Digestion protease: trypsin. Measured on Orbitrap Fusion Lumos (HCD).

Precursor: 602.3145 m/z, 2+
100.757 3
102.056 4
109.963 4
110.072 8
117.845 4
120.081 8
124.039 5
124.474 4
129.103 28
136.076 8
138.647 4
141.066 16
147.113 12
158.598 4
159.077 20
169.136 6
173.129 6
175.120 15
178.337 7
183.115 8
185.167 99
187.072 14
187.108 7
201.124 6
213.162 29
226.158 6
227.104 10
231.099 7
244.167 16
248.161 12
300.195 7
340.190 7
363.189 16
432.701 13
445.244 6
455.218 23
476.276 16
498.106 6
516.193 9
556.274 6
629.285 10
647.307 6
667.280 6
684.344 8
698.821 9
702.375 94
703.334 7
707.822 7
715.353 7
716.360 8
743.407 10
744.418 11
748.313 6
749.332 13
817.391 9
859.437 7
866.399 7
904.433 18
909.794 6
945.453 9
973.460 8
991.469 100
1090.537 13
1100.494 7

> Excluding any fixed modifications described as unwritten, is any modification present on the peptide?
Yes. Modification list: deamidation on N9.

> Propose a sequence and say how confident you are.
#1 LVSSDPEIN[Deamidated]TK (prob. 99%)

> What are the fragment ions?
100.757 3 unknown
102.056 4 Imm-E
109.963 4 unknown
110.072 8 unknown
117.845 4 unknown
120.081 8 unknown
124.039 5 unknown
124.474 4 unknown
129.103 28 y1-H2O
136.076 8 unknown
138.647 4 unknown
141.066 16 unknown
147.113 12 y1
158.598 4 unknown
159.077 20 unknown
169.136 6 unknown
173.129 6 unknown
175.120 15 unknown
178.337 7 unknown
183.115 8 unknown
185.167 99 a2
187.072 14 unknown
187.108 7 int. VS
201.124 6 unknown
213.162 29 b2
226.158 6 unknown
227.104 10 int. PE
231.099 7 unknown
244.167 16 unknown
248.161 12 y2
300.195 7 b3
340.190 7 int. PEI
363.189 16 y3
432.701 13 unknown
445.244 6 unknown
455.218 23 int. DPEI
476.276 16 y4
498.106 6 unknown
516.193 9 unknown
556.274 6 unknown
629.285 10 unknown
647.307 6 unknown
667.280 6 unknown
684.344 8 unknown
698.821 9 unknown
702.375 94 y6
703.334 7 unknown
707.822 7 unknown
715.353 7 unknown
716.360 8 unknown
743.407 10 unknown
744.418 11 unknown
748.313 6 unknown
749.332 13 unknown
817.391 9 y7
859.437 7 unknown
866.399 7 unknown
904.433 18 y8
909.794 6 unknown
945.453 9 unknown
973.460 8 y9-H2O
991.469 100 y9
1090.537 13 y10
1100.494 7 unknown

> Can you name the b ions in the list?
b2 and b3.

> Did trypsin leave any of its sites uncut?
No missed sites.